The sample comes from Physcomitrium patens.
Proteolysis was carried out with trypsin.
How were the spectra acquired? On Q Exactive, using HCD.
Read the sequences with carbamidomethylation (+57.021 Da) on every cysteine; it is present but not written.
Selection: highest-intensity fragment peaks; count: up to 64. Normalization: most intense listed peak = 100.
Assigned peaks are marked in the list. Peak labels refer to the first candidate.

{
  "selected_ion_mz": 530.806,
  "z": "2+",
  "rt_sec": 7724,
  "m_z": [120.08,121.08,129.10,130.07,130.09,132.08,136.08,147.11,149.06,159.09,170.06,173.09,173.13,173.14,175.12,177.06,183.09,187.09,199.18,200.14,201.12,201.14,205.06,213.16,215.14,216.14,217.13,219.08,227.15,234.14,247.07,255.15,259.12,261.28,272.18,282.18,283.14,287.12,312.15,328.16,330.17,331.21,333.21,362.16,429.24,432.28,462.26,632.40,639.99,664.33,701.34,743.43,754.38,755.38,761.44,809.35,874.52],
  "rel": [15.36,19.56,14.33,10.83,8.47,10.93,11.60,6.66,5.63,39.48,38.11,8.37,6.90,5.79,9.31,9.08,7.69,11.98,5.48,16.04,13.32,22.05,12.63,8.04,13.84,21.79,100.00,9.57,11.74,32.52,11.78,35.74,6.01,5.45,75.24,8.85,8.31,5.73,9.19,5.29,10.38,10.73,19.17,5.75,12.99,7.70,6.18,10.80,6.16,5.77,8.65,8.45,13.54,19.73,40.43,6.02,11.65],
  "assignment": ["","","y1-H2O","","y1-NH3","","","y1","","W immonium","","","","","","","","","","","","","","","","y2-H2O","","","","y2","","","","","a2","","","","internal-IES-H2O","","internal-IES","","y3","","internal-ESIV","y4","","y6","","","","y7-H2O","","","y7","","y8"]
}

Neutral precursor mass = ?
It is 1059.597 Da, since (m/z − 1.00728) × 2 gives that value.

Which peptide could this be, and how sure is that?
{"WIESIVVSK": 0.99}